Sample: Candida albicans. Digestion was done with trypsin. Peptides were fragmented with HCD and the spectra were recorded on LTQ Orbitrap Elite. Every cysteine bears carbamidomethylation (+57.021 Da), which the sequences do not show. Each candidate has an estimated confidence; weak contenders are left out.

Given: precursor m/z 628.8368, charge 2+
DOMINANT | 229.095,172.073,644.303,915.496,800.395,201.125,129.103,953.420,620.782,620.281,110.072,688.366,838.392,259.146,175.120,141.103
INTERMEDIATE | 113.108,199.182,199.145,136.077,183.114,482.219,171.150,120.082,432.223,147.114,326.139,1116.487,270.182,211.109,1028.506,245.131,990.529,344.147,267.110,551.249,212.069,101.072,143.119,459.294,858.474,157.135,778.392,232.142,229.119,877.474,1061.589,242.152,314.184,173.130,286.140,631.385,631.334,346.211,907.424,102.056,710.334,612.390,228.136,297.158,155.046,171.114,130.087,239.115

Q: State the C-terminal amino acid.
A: Lysine, written K.

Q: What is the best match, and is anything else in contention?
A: NGGIGGLGGDLQAK (0.99)

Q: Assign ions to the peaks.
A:
y1	147.114
y3	346.211
y4	459.294
y7	688.366
y9	858.474
y10	915.496
b2	172.073
b3	229.095
y1-18	129.103
y1-17	130.087
y2-17	201.125
b2-17	155.046
b3-17	212.069
int GGI	228.136
int GDL	286.140
imm Q	101.072

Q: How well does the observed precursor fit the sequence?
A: We calculate m/z 628.8333, so the error is +5.6 ppm.

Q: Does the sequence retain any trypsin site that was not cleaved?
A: Zero missed sites.

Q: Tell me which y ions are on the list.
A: y1, y3, y4, y7, y9 and y10.

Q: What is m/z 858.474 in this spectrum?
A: The peak at m/z 858.474 is assigned to y9, which represents the last 9 residues (GLGGDLQAK), charge 1+.